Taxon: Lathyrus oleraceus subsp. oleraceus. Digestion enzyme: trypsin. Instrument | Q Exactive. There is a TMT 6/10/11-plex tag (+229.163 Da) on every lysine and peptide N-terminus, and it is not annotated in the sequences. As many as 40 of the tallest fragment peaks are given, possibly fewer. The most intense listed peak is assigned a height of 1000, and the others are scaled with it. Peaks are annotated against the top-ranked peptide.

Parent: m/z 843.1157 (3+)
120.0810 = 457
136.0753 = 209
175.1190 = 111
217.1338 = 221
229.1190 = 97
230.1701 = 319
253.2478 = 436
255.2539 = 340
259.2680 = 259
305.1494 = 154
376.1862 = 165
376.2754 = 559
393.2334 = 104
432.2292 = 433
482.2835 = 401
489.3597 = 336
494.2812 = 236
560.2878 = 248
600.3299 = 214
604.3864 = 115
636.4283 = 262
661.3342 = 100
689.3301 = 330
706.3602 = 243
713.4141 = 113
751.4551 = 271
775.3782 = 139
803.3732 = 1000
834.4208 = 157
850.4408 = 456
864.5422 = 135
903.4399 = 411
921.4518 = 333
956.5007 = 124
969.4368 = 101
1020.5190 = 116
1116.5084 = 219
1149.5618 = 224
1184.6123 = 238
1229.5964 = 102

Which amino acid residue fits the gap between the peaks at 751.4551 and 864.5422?
The residue matching the gap of 113.0871 is leucine or isoleucine (L/I), residue mass 113.0841.

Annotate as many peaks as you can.
376.28 (y1), 489.36 (y2), 636.43 (y3), 751.46 (y4), 864.54 (y5), 393.23 (b1), 494.28 (b2), 706.36 (b4), 834.42 (b5), 921.45 (b6), 1020.52 (b7), 1149.56 (b8), 903.44 (b6-H2O), 376.19 (int(IDF)), 120.08 (immonium F), 136.08 (immonium Y), 230.17 (cleaved tag)

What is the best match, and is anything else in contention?
YTPDQSVELTNDAIDFLK (0.99)

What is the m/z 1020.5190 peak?
Identity of m/z 1020.5190: b7 - the first 7 residues (YTPDQSV), charge 1+.

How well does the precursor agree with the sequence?
Theory gives m/z 843.1159; the error is then -0.3 ppm.

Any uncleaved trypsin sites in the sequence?
None were missed.

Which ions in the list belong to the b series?
b1, b2, b4, b5, b6, b7 and b8.